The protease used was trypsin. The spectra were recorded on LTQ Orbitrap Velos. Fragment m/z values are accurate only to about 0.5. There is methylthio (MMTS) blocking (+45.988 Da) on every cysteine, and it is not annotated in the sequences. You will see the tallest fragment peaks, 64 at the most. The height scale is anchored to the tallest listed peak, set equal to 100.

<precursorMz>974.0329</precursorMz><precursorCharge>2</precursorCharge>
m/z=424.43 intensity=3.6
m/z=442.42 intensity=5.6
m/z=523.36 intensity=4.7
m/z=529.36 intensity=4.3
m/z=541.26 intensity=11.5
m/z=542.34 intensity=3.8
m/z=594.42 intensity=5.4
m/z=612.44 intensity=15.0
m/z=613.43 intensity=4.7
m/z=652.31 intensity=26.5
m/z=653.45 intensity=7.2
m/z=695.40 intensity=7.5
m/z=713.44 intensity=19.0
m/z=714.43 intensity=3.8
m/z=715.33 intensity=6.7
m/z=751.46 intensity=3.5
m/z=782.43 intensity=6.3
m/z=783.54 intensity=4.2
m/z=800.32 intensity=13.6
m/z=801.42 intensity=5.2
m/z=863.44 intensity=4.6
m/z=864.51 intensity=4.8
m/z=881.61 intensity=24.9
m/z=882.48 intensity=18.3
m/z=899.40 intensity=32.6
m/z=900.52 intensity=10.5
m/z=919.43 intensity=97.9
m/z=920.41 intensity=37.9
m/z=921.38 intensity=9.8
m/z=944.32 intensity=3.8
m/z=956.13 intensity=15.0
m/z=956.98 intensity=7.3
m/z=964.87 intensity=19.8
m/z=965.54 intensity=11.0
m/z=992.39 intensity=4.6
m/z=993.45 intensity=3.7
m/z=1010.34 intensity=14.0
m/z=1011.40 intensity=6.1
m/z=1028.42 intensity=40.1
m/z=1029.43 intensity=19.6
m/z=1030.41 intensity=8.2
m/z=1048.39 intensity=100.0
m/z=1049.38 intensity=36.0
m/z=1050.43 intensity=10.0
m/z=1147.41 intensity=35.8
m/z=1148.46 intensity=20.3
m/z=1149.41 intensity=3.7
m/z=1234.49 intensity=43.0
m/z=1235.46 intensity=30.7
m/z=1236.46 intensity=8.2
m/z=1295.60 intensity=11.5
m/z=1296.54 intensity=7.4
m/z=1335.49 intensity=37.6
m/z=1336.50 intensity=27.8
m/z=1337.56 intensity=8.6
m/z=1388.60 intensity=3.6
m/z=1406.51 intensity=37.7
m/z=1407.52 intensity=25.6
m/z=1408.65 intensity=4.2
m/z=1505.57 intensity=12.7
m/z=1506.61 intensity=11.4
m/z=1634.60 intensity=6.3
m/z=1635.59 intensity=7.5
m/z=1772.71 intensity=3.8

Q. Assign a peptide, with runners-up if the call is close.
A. ALKEVATSVEPAVSFTAAR (high)

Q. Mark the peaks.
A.
652.31,y(6)
751.46,y(7)
919.43,y(9)
1048.39,y(10)
1147.41,y(11)
1234.49,y(12)
1335.49,y(13)
1406.51,y(14)
1505.57,y(15)
1634.60,y(16)
541.26,b(5)
612.44,b(6)
713.44,b(7)
800.32,b(8)
899.40,b(9)
1028.42,b(10)
1295.60,b(13)
1772.71,b(18)
1388.60,y(14)-H2O
523.36,b(5)-H2O
594.42,b(6)-H2O
695.40,b(7)-H2O
782.43,b(8)-H2O
1010.34,b(10)-H2O
964.87,p-H2O²⁺
542.34,b(5)+i
613.43,b(6)+i
653.45,y(6)+i
714.43,b(7)+i
801.42,b(8)+i
900.52,b(9)+i
920.41,y(9)+i
1029.43,b(10)+i
1049.38,y(10)+i
1148.46,y(11)+i
1235.46,y(12)+i
1296.54,b(13)+i
1336.50,y(13)+i
1407.52,y(14)+i
1506.61,y(15)+i
1635.59,y(16)+i

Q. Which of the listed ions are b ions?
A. b5, b6, b7, b8, b9, b10, b13 and b18.

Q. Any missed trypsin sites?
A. Yes, 1; the enzyme did not cut after K3.